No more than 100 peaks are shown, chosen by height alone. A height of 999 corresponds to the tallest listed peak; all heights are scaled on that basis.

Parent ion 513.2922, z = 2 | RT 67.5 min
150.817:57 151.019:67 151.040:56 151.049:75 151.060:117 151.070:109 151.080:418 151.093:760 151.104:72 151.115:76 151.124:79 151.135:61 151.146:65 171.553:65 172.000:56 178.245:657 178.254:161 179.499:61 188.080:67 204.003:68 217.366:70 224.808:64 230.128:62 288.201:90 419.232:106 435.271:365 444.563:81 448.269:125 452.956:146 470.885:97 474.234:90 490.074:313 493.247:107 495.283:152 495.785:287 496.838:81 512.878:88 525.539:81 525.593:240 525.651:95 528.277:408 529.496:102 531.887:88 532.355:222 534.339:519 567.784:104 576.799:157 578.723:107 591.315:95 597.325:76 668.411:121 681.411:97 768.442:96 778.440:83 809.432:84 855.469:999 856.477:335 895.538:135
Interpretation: AVSSFVFLR
Assignment confidence: very strong
Monoisotopic mass: 1024.5706 Da
Bonds covered: 6 of 8
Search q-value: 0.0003
Precursor neutral mass: 1024.570 Da
Order not fixed by the main ion series: A1-V2, L8-R9
Matched peaks: 288.20 y2 | 419.23 y7-H2O 2+ | 435.27 y3 | 474.23 b5-H2O | 534.34 y4 | 591.32 b6 | 681.41 y5 | 768.44 y6 | 855.47 y7 | 856.48 y7 iso1

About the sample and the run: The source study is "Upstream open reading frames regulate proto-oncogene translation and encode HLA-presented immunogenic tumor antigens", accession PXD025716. The sample under study is from Homo sapiens. Sample conditions: material: CD34-enriched hematopoietic progenitor cells from mobilized blood; clinical group: benign (no hematological malignancy); extract: HLA class I peptides (W6/32 immunoaffinity); method: nano-LC-MS/MS, Orbitrap Fusion Lumos, CID, positive. The samples were not digested with a protease. The method of fragmentation was CID.